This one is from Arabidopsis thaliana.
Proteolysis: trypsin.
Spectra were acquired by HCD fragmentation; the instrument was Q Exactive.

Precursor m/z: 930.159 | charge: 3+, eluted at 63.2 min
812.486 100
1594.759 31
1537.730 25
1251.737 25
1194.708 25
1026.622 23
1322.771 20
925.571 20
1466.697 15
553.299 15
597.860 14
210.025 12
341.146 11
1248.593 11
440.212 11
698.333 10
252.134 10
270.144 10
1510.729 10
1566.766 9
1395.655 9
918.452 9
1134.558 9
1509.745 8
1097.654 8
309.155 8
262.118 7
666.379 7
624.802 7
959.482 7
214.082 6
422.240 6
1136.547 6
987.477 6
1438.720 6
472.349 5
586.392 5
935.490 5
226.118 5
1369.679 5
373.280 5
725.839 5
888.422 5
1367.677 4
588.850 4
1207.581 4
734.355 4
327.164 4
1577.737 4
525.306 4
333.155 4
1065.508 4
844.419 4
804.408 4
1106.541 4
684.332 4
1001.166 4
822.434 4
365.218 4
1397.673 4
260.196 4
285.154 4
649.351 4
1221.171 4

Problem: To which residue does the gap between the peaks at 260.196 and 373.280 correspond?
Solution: Gap: 113.084 | Match: leucine or isoleucine (L/I) | Residue mass: 113.084

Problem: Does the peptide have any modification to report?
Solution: None to report.

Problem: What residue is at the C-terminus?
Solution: K, that is, lysine.

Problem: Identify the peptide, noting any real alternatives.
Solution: SGSVGSQERVFNFAAGPATLPENVLLK (99%)

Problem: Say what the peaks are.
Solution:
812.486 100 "y7"
1594.759 31 "b16"
1537.730 25 "b15"
1251.737 25 "y12"
1194.708 25 "y11"
1026.622 23 "y9"
1322.771 20 "y13"
925.571 20 "y8"
1466.697 15 "b14"
553.299 15 "internal PENVL"
597.860 14 "y11(2+)"
210.025 12 "n/a"
341.146 11 "internal PEN"
1248.593 11 "b12"
440.212 11 "internal PENV"
698.333 10 "b13(2+)"
252.134 10 "internal PAT-H2O"
270.144 10 "internal PAT"
1510.729 10 "n/a"
1566.766 9 "a16"
1395.655 9 "b13"
918.452 9 "n/a"
1134.558 9 "b11"
1509.745 8 "a15"
1097.654 8 "y10"
309.155 8 "n/a"
262.118 7 "internal FN"
666.379 7 "internal PENVLL"
624.802 7 "b12(2+)"
959.482 7 "n/a"
214.082 6 "b3-H2O"
422.240 6 "n/a"
1136.547 6 "n/a"
987.477 6 "b10"
1438.720 6 "n/a"
472.349 5 "y4"
586.392 5 "y5"
935.490 5 "n/a"
226.118 5 "internal AGP"
1369.679 5 "n/a"
373.280 5 "y3"
725.839 5 "n/a"
888.422 5 "b9"
1367.677 4 "a13"
588.850 4 "y11-H2O(2+)"
1207.581 4 "n/a"
734.355 4 "n/a"
327.164 4 "internal GPAT"
1577.737 4 "b16-NH3"
525.306 4 "n/a"
333.155 4 "internal NFA"
1065.508 4 "n/a"
844.419 4 "n/a"
804.408 4 "n/a"
1106.541 4 "n/a"
684.332 4 "n/a"
1001.166 4 "n/a"
822.434 4 "n/a"
365.218 4 "n/a"
1397.673 4 "n/a"
260.196 4 "y2"
285.154 4 "n/a"
649.351 4 "n/a"
1221.171 4 "n/a"

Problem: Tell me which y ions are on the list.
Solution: y2, y3, y4, y5, y7, y8, y9, y10, y11, y12 and y13.

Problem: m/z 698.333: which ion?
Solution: You are looking at b13(2+) at m/z 698.333, which corresponds to the first 13 residues (SGSVGSQERVFNF), charge 2+.

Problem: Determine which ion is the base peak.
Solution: The peak at m/z 812.486 belongs to y7, i.e. the last 7 residues (PENVLLK), charge 1+.